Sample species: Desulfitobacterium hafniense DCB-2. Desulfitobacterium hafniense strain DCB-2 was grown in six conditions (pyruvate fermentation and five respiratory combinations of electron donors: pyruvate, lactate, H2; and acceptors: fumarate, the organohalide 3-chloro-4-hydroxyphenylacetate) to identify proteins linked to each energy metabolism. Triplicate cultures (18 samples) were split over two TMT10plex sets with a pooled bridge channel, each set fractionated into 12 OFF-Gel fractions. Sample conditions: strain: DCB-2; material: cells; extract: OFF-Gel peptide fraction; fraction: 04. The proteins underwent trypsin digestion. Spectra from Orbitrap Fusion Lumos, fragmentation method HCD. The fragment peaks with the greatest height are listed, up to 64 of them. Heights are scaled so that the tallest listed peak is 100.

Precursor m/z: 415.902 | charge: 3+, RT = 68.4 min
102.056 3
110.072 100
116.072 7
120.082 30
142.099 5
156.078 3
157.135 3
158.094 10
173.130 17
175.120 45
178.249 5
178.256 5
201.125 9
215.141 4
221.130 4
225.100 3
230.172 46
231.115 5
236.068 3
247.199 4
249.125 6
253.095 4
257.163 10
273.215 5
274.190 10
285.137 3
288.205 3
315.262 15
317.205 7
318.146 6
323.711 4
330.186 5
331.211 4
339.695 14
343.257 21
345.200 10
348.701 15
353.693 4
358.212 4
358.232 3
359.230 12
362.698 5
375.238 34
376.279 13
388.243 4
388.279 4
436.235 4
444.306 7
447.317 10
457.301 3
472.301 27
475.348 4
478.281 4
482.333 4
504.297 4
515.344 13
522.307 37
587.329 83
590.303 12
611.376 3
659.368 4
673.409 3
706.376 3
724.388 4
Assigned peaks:
y1	175.120
y2	274.190
y3	375.238
y4	522.307
y5	659.368
y5^2+	330.186
b1	343.257
b2	472.301
b3	587.329
b4	724.388
b4^2+	362.698
b5^2+	436.235
y1-NH3	158.094
y2-NH3	257.163
y3-NH3	358.212
y4-H2O	504.297
b4-H2O	706.376
b4-H2O^2+	353.693
a1	315.262
a2	444.306
int. TV-CO	173.130
int. TV	201.125
int. FT-CO	221.130
int. DH-CO	225.100
int. FT-H2O	231.115
int. FT	249.125
int. DH	253.095
int. HF	285.137
imm E	102.056
imm H	110.072
imm F	120.082
whole tag	230.172
Candidate: [TMT6plex]-IEDHFTVR (confidence 0.99)
Modifications: a TMT 6/10/11-plex tag on the N-terminus
Chemical formula: C53[13C]4H89N14[15N]O16
Bonds covered: 7 of 7
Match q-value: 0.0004
Protein: Trk system potassium uptake protein TrkA (Dhaf_2907, B8FYK7)
Location: 216-223
Observed mass: 1244.684 Da